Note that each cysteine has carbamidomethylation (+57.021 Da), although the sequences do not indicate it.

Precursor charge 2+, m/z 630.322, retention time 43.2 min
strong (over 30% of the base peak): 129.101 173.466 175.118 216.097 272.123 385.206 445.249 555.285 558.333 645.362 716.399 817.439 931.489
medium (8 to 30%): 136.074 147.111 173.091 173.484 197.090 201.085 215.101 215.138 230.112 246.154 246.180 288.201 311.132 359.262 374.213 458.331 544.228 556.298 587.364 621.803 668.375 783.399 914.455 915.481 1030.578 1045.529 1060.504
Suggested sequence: [Acetyl]-ATNNTASIAQAR 99%
Elemental formula: C50H86N18O20
Bonds covered: 10 of 11
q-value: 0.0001
Order not fixed by the main ion series: A1-T2
Fragment ions: 173.091 int TA, 175.118 y(1), 197.090 b(2)-H2O, 215.101 b(2), 216.097 int TN, 246.154 y(2), 311.132 b(3)-H2O, 374.213 y(3), 445.249 y(4), 544.228 b(5), 558.333 y(5), 621.803 precursor-NH3²⁺, 645.362 y(6), 716.399 y(7), 817.439 y(8), 914.455 y(9)-NH3, 931.489 y(9), 1045.529 y(10)

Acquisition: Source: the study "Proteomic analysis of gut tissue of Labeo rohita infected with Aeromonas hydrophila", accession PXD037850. Material from Labeo rohita was analysed. Digestion enzyme: trypsin. Precursors were fragmented using HCD; instrument: Orbitrap Fusion.